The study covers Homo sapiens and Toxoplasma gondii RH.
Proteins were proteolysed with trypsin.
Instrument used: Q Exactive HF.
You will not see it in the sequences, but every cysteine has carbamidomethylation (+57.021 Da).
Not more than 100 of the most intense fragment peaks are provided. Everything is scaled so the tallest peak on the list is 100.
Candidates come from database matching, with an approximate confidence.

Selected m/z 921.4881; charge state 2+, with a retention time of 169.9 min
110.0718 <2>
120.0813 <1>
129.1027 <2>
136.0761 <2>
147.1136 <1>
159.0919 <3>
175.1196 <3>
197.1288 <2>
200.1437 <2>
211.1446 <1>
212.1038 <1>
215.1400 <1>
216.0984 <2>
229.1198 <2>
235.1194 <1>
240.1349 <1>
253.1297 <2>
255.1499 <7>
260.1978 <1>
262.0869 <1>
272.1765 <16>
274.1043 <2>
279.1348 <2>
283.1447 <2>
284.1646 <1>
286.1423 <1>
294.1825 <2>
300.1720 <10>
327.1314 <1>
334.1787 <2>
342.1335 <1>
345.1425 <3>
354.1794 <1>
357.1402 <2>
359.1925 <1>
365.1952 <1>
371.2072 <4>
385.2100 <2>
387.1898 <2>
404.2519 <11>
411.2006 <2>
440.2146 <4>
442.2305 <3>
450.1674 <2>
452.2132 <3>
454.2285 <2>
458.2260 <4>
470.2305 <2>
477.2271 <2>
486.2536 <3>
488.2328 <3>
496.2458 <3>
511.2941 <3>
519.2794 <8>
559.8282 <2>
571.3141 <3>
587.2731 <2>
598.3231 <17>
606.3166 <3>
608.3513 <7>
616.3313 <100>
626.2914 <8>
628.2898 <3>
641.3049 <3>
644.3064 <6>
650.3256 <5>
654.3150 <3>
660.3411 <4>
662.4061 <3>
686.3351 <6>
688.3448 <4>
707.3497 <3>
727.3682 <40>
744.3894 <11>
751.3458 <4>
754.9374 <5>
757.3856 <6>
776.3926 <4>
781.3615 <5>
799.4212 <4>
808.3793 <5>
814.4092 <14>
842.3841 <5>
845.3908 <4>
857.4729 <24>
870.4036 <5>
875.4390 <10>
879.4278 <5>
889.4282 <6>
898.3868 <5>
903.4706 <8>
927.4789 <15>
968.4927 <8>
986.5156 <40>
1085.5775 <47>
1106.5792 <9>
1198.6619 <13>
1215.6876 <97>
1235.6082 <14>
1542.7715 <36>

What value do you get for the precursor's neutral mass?
Result 1840.962 Da; calc: (m/z − 1.00728) × 2.

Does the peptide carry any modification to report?
Yes. To report: deamidation on N13.

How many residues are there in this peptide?
Length: 17 residues.

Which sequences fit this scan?
WLATGDIVEIQPN[Deamidated]GSIK
Reliability: high, 98%

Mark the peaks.
147.1136 [y1] | 260.1978 [y2] | 404.2519 [y4] | 519.2794 [y5] | 616.3313 [y6] | 744.3894 [y7] | 857.4729 [y8] | 986.5156 [y9] | 1085.5775 [y10] | 1198.6619 [y11] | 300.1720 [b2] | 371.2072 [b3] | 644.3064 [b6] | 757.3856 [b7] | 129.1027 [y1-H2O] | 598.3231 [y6-H2O] | 727.3682 [y7-NH3] | 968.4927 [y9-H2O] | 626.2914 [b6-H2O] | 272.1765 [a2] | 229.1198 [int DI] | 274.1043 [int TGD] | 286.1423 [int GDI] | 345.1425 [int ATGD] | 357.1402 [int PN[Deamidated]GS] | 385.2100 [int GDIV] | 387.1898 [int TGDI] | 454.2285 [int IQPN[Deamidated]] | 159.0919 [W immonium]

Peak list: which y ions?
y1, y2, y4, y5, y6, y7, y8, y9, y10 and y11.

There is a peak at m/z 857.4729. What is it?
Identity of m/z 857.4729: y8 - the last 8 residues (IQPNGSIK), charge 1+.